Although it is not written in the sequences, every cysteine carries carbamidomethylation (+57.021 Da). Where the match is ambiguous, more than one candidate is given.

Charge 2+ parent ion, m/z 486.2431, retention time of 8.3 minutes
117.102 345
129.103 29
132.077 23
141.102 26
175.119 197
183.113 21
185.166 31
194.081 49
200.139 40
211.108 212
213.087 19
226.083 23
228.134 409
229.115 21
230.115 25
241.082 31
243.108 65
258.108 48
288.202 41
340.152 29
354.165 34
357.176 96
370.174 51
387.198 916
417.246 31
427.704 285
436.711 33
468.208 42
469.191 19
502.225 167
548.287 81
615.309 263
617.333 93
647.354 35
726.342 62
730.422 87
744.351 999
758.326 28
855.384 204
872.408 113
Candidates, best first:
1. VQELDPDR, 99%
Formula: C40H66N12O16; Calculated mass: 970.4720 Da; Precursor error: -0.3 ppm; Share of listed intensity explained: 78%; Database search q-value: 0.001; Precursor neutral mass: 970.472 Da
Peak identities: 175.12 is y1; 200.14 is a2; 211.11 is b2-NH3; 213.09 is int DP; 228.13 is b2; 230.12 is int QE-CO; 258.11 is int QE; 340.15 is b3-NH3; 357.18 is b3; 370.17 is y3-NH3; 387.20 is y3; 427.70 is y7-H2O++; 436.71 is y7++; 502.23 is y4; 615.31 is y5; 726.34 is y6-H2O; 744.35 is y6; 855.38 is y7-NH3; 872.41 is y7

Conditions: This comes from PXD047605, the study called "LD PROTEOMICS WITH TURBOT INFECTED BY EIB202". Organism(s): Scophthalmus maximus. Sample details: material: liver lipid droplets; time: 48 hours post-injection; treatment: PBS injection (control). The proteins had been digested by trypsin. The fragmentation method was HCD, and the measurements were made on Q Exactive HF.